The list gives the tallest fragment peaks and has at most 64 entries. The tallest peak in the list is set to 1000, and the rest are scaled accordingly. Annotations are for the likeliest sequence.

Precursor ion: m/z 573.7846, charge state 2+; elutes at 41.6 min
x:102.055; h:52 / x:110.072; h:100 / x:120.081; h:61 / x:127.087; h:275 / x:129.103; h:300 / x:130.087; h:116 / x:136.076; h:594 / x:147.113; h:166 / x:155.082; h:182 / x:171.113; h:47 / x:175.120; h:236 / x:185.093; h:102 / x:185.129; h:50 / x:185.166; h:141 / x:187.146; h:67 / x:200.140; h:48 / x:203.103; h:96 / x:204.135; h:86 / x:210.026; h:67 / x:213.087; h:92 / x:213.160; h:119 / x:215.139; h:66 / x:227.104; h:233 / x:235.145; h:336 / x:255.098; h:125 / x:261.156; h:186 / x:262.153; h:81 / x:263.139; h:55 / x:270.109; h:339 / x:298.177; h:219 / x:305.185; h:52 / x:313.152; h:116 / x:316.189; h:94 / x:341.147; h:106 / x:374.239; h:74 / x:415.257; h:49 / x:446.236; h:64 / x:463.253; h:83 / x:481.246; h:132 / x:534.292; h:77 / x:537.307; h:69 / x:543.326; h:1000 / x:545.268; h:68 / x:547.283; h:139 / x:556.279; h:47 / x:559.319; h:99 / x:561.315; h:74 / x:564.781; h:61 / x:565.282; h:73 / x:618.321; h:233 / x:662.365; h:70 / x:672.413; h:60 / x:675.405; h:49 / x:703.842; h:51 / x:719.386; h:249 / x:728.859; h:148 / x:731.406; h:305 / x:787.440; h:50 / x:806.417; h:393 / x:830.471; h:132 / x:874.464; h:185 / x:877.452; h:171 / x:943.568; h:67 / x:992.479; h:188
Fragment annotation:
y7 806.42
b3 270.11
a2 127.09
y6 719.39
y1 175.12
y9 992.48
b2 155.08
y8 877.45
a4 313.15
b4 341.15
y2 262.15
y4 561.32
parent-H2O++ isotope 565.28
y5 662.37
y10++ 545.27
parent-H2O++ 564.78
Candidate: GPDASGTWLSR
Confidence in the match: 0.99
PTMs: none
Formula: C49H75N15O17
Theoretical neutral mass: 1145.5465 Da
Cleavages seen: 9 of 10
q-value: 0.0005
Observed mass: 1145.555 Da

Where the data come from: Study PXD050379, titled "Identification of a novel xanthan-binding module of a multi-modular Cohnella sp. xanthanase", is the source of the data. Organism of origin: Cohnella sp. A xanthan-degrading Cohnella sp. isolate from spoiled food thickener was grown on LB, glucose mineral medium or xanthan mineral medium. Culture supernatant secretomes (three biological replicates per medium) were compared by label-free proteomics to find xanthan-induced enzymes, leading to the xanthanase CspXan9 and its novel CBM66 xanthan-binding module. Conditions of this sample: strain: 56 VKM B-36720; genome: JAZDQE000000000; material: culture supernatant (secretome); extract: in-gel tryptic digest. Proteins were cut into peptides with trypsin. Instrument: Q Exactive HF, HCD.